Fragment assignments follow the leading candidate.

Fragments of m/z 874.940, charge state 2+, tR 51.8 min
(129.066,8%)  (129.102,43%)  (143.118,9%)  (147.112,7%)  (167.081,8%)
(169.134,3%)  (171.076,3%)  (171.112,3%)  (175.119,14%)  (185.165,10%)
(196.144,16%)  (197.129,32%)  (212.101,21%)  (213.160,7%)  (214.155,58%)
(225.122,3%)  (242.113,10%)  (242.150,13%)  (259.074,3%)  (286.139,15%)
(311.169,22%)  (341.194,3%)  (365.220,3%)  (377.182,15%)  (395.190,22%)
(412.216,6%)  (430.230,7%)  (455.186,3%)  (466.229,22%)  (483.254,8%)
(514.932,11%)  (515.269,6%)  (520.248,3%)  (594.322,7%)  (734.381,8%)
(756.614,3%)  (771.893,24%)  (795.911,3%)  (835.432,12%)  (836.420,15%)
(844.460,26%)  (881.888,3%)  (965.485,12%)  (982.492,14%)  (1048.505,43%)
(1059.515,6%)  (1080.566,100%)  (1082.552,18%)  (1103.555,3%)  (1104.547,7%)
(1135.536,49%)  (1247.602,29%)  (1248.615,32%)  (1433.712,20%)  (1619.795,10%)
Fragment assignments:
ion	m/z
y1 +K	147.112
y3 +AF	365.220
y5 +TQ	594.322
y7 +QN	836.420
y9 +PD	1048.505
y10 +S	1135.536
y11 +I	1248.615
b2 +QI	242.150
b4 +ST	430.230
y1-H2O	129.102
b2-NH3	225.122
b3-H2O	311.169
b4-H2O	412.216
b5-H2O	483.254
a2	214.155
internal-PDQN	455.186
Ranking:
- QISTAISPDQNTQAFK: 99%
Modified residues: none
Backbone bonds with an ion: 9 of 15
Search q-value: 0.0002
Order not shown by the fragments: Q1-I2, S3-T4, P8-D9, Q10-N11, T12-Q13, A14-F15

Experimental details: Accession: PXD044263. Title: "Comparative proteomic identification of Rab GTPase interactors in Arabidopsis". The biological source of the sample is Arabidopsis thaliana. Experimental condition: strain: Col-0; material: roots; treatment: naphthyl acetic acid; dose: 5 µM; time: 3 days after treatment (17 days growth); medium: 0.3x Murashige and Skoog, 1% sucrose, liquid; extract: anti-GFP co-immunoprecipitation of crosslinked microsomes. The enzyme used for digestion was trypsin. Spectrometer: Q Exactive.